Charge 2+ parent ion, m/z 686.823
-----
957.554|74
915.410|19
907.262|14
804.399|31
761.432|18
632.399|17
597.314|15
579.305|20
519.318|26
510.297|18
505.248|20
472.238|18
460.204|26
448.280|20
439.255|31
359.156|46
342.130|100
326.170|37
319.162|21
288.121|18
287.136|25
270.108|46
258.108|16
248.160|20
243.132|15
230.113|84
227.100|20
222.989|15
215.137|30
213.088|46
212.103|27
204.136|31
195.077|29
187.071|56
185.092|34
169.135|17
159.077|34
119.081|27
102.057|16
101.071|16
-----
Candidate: DPEVQGELWDGK
Chance of being right: 0.99
PTMs: none | Elemental formula: C60H89N15O22 | Calculated monoisotopic mass: 1371.6307 Da | Bonds covered: 6 of 11 | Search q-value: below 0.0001 | Protein: tRNA uridine(34) hydroxylase (trhO, Q04MY5) | Protein's organism: Streptococcus pneumoniae | Residues the ladder does not order: D1-P2, V4-Q5, G6-L8, G11-K12
Annotated peaks: 204.136 y2 | 319.162 y3 | 505.248 y4 | 804.399 y7 | 213.088 b2 | 342.130 b3 | 915.410 y8-NH3 | 195.077 b2-H2O | 185.092 a2 | 101.071 immonium Q | 102.057 immonium E

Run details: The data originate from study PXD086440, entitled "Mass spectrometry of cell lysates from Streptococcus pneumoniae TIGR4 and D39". The study covers Streptococcus pneumoniae TIGR4 and Streptococcus pneumoniae D39. Experimental condition: strain: D39; genotype: wild type; material: cell lysate; extract: size-exclusion fractions 4-5, >10 kDa, SDS-PAGE band. Protein cleavage by trypsin. For these measurements the instrument was Q Exactive HF.